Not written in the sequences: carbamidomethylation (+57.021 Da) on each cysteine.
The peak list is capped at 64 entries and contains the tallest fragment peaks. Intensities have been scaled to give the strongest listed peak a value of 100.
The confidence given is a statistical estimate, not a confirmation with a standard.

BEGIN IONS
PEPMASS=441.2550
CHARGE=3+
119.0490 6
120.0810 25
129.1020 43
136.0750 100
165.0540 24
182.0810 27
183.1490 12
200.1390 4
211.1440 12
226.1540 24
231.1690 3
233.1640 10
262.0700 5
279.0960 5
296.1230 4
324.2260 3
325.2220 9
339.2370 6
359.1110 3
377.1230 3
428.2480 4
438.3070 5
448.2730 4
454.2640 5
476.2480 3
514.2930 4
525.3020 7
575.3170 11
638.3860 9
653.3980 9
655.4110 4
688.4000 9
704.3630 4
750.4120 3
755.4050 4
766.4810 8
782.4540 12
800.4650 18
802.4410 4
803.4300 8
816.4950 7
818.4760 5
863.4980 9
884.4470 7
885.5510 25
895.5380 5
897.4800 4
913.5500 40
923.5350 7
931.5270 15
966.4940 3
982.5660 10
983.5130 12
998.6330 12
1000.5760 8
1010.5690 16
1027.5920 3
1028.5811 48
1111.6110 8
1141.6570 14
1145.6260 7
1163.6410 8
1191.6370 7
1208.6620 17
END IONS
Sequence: LPKVEAKFINY
Match probability: 99%
Chemical formula: C64H100N14O16
Monoisotopic mass: 1320.7442 Da
Precursor error: -0.8 ppm
Explained intensity: 54%
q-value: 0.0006
Precursor neutral mass: 1320.743 Da
Order not shown by the fragments: none
Fragment ions:
* 136.0750 = imm(Y)
* 913.5500 = b8
* 182.0810 = y1
* 120.0810 = imm(F)
* 885.5510 = a8
* 226.1540 = internal-PK
* 1208.6620 = y10
* 983.5130 = y8
* 183.1490 = a2
* 211.1440 = b2
* 325.2220 = internal-PKV
* 653.3980 = internal-PKVEAK
* 638.3860 = b6
* 1111.6110 = y9
* 766.4810 = b7
* 525.3020 = internal-PKVEA
* 1191.6370 = y10-NH3
* 884.4470 = y7
* 339.2370 = b3
* 279.0960 = y2-NH3
* 438.3070 = b4
* 895.5380 = b8-H2O
* 454.2640 = internal-PKVE
* 296.1230 = y2
* 200.1390 = internal-AK
* 755.4050 = y6
* 428.2480 = internal-KVEA
* 448.2730 = b8-H2O++
* 966.4940 = y8-NH3
* 476.2480 = internal-EAKF

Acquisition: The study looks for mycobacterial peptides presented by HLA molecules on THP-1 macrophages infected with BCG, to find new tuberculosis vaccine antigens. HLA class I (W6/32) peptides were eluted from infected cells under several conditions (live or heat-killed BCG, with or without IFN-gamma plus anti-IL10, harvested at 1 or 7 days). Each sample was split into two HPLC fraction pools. Sample conditions: organism: Homo sapiens infected with Mycobacterium bovis BCG; strain: THP-1; material: macrophage-like cells (PMA-differentiated); treatment: infection with BCG-GFP; extract: HLA class I-bound peptides (W6/32 immunoprecipitation); fraction: pooled even HPLC fractions. Enzyme field: none; sample not digested. Which instrument? Orbitrap Fusion Lumos.